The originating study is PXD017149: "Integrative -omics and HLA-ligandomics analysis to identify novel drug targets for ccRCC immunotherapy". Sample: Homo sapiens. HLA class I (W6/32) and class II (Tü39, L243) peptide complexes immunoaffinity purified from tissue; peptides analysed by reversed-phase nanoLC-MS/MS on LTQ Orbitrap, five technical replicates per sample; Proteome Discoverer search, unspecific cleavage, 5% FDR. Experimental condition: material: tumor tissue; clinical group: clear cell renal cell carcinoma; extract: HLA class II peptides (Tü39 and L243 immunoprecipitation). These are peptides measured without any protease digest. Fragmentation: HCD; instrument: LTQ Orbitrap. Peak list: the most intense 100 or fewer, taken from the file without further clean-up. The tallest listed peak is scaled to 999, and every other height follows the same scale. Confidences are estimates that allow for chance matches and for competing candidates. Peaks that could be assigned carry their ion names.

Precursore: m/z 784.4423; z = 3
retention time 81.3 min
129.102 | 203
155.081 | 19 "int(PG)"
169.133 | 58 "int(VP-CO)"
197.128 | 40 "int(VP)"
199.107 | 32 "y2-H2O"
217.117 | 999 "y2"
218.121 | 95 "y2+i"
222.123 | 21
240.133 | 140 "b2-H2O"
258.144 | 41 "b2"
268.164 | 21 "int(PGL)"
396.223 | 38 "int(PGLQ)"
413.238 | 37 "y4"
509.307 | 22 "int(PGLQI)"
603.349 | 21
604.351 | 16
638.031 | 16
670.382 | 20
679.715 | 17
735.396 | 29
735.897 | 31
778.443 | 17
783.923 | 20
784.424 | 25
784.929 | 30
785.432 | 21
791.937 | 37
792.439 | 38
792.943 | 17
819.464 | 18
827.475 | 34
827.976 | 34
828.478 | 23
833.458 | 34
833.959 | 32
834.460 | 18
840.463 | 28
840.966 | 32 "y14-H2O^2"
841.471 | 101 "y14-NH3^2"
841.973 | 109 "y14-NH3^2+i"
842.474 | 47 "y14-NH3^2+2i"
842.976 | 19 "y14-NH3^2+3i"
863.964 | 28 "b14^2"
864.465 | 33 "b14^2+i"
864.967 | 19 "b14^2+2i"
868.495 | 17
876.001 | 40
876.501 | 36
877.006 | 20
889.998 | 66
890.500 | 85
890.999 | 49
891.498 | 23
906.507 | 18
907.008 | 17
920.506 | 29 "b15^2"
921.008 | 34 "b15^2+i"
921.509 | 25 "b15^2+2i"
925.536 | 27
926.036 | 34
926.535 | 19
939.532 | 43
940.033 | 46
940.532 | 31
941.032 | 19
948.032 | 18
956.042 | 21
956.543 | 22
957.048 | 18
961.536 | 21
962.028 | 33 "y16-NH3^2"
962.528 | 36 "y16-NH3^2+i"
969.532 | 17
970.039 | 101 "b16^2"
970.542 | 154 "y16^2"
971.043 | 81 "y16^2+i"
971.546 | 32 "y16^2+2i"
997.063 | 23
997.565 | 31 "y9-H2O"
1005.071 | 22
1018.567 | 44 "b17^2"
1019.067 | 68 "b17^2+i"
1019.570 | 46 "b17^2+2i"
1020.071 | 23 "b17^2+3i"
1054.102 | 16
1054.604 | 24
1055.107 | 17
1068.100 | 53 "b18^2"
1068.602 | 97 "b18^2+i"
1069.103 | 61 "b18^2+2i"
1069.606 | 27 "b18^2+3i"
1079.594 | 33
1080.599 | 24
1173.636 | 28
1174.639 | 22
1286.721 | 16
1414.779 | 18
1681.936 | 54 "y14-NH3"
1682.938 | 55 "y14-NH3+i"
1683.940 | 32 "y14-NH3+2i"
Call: KEPGLQIWRVEKFDLVPVPT (99%)
PTMs: none
Elemental formula: C111H175N27O29
Calculated monoisotopic mass: 2350.3049 Da
Residues the ladder does not order: K1-E2, P3-G4, L5-D14, P19-T20